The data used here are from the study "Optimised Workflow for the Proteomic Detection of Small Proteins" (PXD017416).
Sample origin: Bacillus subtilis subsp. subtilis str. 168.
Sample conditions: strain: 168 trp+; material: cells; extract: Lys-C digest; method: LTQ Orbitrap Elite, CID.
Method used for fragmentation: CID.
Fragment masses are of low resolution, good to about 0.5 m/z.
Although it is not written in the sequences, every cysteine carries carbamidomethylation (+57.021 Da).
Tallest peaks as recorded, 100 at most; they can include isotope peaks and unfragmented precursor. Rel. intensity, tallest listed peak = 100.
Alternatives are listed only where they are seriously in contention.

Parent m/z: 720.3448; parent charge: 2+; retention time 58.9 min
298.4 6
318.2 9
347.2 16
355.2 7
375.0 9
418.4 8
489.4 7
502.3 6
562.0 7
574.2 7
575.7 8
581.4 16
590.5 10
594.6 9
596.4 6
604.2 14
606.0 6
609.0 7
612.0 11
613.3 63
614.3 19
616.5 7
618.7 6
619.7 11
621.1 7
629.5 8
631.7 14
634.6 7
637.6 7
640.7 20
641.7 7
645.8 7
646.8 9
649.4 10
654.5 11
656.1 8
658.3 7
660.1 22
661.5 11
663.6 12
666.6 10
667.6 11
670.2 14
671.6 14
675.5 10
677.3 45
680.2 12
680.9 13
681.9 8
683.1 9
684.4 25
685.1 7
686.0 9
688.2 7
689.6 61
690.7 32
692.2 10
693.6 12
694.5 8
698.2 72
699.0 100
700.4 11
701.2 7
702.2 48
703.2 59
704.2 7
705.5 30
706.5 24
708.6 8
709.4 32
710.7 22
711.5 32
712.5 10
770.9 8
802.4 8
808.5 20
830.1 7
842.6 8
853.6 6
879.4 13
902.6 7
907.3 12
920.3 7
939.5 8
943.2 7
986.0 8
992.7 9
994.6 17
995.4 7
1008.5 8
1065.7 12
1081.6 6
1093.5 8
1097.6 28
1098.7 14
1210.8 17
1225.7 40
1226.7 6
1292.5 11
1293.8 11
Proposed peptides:
  TICADAVQYAAEK, 99%
Elemental formula: C61H98N16O22S | Calculated monoisotopic mass: 1438.6762 Da | Matched intensity: 20% | From protein: Uncharacterized aminotransferase YcbU (ycbU, P42253) | Protein's organism: Bacillus subtilis | Residues whose order the peaks leave open: Y9-A10, A11-E12
Peaks accounted for:
- 613.3: y11²⁺
- 1225.7: y11
- 711.5: parent-H2O²⁺
- 709.4: y6
- 808.5: y7
- 994.6: y9
- 581.4: y5
- 347.2: a3 or y3
- 670.2: y12²⁺
- 879.4: y8
- 1065.7: y10
- 1293.8: b12
- 1093.5: b10
- 995.4: y9 13C
- 1226.7: y11 13C